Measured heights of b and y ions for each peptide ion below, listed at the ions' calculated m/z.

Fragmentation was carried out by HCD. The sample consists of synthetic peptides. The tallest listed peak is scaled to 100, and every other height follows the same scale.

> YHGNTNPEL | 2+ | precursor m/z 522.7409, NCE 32
132.1019	11	y1
261.1445	3	y2
301.1295	27	b2
344.1459	12	b6^2
358.1510	5	b3
358.1973	33	y3
392.6723	5	b7^2
472.1939	8	b4
573.2416	11	b5
687.2845	100	b6
784.3373	1	b7
913.3799	9	b8

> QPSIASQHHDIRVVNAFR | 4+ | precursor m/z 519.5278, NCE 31
175.1190	6	y1
409.5633	9	y10^3
431.2563	2	y7^2
455.2496	8	y11^3
487.7983	100	y8^2
507.2674	3	y4
526.9465	14	y13^3
545.3118	17	y9^2
550.6255	38	y14^3
588.3202	6	y15^3
606.3358	2	y5
613.8412	32	y10^2
617.3309	10	y16^3
649.6818	2	y17^3
682.3707	18	y11^2
705.4042	2	y6
746.4000	3	y12^2
789.9160	7	y13^2
825.4346	12	y14^2

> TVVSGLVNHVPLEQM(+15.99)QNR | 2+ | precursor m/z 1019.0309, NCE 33
175.1190	13	y1
201.1234	23	b2
417.2205	5	y3
444.2453	6	b5
557.3293	16	b6
656.3978	8	b7
692.3145	7	y5
869.4387	5	y15^2
907.4996	42	b9
968.5071	58	y17^2
1006.5680	31	b10
1031.4939	100	y8
1130.5623	18	y9
1267.6212	12	y10
1381.6641	11	y11
1480.7325	7	y12

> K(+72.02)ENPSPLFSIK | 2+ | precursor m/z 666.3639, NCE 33
147.1128	33	y1
260.1969	9	y2
330.1660	51	b2
347.2289	27	y3
396.2367	2	y7^2
444.2089	50	b3
444.7631	5	y8^2
494.2973	21	y4
607.3813	4	y5
704.4341	59	y6
791.4662	16	y7
838.4305	6	b7
888.5189	100	y8
1002.5618	70	y9
1072.5310	5	b9
1131.6045	18	y10

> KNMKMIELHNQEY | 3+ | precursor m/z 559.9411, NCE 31
182.0812	100	y1
243.1452	4	b2
311.1237	2	y2
317.1642	4	b5^2
373.7062	4	b6^2
374.1856	11	b3
438.2275	2	b7^2
494.7696	4	b8^2
502.2806	21	b4
563.2990	33	b9^2
620.3205	62	b10^2
633.3211	10	b5
684.3497	52	b11^2
690.2842	6	y5
718.3391	3	y11^2
746.4052	5	b6
748.8710	59	b12^2
775.3605	6	y12^2
803.3682	4	y6
875.4478	7	b7
932.4108	7	y7
988.5318	8	b8
1045.4949	3	y8
1125.5907	6	b9

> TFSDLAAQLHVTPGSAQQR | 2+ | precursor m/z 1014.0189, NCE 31
175.1190	14	y1
249.1234	12	b2
451.1823	14	b4
564.2664	4	b5
635.3035	16	b6
646.3267	6	y6
661.3522	5	y12^2
706.3406	12	b7
732.3893	7	y14^2
743.3795	100	y7
788.9313	14	y15^2
834.3992	17	b8
844.4272	89	y8
889.9608	7	y17^2
943.4955	55	y9
947.4833	5	b9
1080.5544	82	y10
1084.5422	18	b10
1183.6106	18	b11
1193.6385	33	y11
1284.6583	21	b12
1321.6971	19	y12
1392.7343	20	y13
1463.7714	19	y14

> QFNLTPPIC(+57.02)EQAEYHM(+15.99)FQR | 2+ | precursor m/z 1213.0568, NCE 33
175.1190	59	y1
276.1343	70	b2
390.1772	100	b3
503.2613	39	b4
597.2814	30	y4
604.3090	28	b5

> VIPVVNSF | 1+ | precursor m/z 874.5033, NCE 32
213.1598	16	b2
253.1183	9	y2
310.2125	20	b3
367.1612	10	y3
409.2809	26	b4
466.2296	11	y4
565.2980	9	y5
662.3508	100	y6

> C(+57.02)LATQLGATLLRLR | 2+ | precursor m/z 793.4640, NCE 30
175.1190	100	y1
274.1220	70	b2
288.2030	20	y2
345.1591	88	b3
446.2068	15	b4
506.8349	15	y9^2
621.3881	17	y11^2
656.9066	45	y12^2
687.3494	17	b6
899.5785	43	y8
1012.6626	16	y9
1029.5398	17	b10
1140.7212	16	y10
1241.7688	20	y11
1298.7250	24	b12
1411.8090	30	b13

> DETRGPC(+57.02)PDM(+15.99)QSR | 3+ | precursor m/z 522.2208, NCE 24
175.1190	4	y1
245.0768	33	b2
262.1510	3	y2
269.1261	3	y4^2
328.6536	5	b6^2
346.1245	2	b3
375.1660	63	y6^2
390.2096	4	y3
408.6689	29	b7^2
502.2256	8	b4
503.7077	3	y8^2
514.7087	2	b9^2
532.2184	4	y9^2
537.2449	15	y4
559.2471	7	b5
610.2690	10	y10^2
652.2719	12	y5
660.7928	90	y11^2
725.3141	6	y12^2
749.3246	100	y6
816.3305	30	b7
909.3553	5	y7

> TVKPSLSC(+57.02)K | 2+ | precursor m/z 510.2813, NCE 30
147.1128	6	y1
201.1234	11	b2
307.1435	5	y2
329.2183	3	b3
346.1758	3	y6^2
357.2133	8	b7^2
394.1755	6	y3
410.2233	46	y7^2
507.2596	3	y4
594.2916	5	y5
691.3444	100	y6
819.4393	31	y7
873.4499	1	b8

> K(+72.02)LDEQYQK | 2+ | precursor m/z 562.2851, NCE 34
147.1128	29	y1
275.1714	14	y2
314.2074	15	b2
429.2344	15	b3
438.2347	23	y3
489.2324	2	b7^2
558.2770	5	b4
566.2933	9	y4
686.3356	9	b5
695.3359	19	y5
810.3629	100	y6
923.4469	41	y7
977.4575	1	b7